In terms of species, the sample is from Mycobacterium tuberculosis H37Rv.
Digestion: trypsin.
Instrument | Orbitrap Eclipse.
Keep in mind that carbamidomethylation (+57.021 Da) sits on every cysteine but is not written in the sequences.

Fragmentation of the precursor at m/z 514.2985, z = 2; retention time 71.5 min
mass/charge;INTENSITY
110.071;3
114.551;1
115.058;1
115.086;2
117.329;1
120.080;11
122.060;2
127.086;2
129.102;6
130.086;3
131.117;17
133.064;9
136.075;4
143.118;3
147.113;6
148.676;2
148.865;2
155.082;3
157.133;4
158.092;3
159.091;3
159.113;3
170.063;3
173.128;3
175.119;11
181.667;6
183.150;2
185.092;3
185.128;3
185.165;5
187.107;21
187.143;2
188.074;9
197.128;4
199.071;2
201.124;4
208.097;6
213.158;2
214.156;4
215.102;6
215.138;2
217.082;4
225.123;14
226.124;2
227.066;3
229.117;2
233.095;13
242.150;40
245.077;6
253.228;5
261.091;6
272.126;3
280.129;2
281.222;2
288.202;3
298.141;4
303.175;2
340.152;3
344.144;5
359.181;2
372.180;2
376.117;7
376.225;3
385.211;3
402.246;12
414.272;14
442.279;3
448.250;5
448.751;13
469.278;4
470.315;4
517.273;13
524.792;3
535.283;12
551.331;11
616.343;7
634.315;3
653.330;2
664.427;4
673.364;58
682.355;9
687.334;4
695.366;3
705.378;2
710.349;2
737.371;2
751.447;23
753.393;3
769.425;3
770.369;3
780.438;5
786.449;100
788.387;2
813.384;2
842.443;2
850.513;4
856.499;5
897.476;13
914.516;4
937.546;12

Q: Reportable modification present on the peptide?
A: None to report.

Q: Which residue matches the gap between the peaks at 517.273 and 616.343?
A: A gap of 99.070 fits valine (V), residue mass 99.068.

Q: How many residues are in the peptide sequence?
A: 9 residues.

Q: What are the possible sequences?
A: LQLGVDNLR, 99%

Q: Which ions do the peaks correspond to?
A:
175.119: y1
288.202: y2
402.246: y3
517.273: y4
616.343: y5
673.364: y6
786.449: y7
914.516: y8
242.150: b2
158.092: y1-NH3
769.425: y7-NH3
385.211: y7-NH3++
897.476: y8-NH3
448.751: y8-H2O++
225.123: b2-NH3
214.156: a2
187.107: internal VD-CO
215.102: internal VD
272.126: internal GVD
Likely interfering peptide: MEDVESVSLHGPLK/3 at m/z 514.26, with y1 147.113, b2 261.091, b3 376.117, y4 414.272, y5 551.331, y7 751.447, y8 850.513, y9 937.546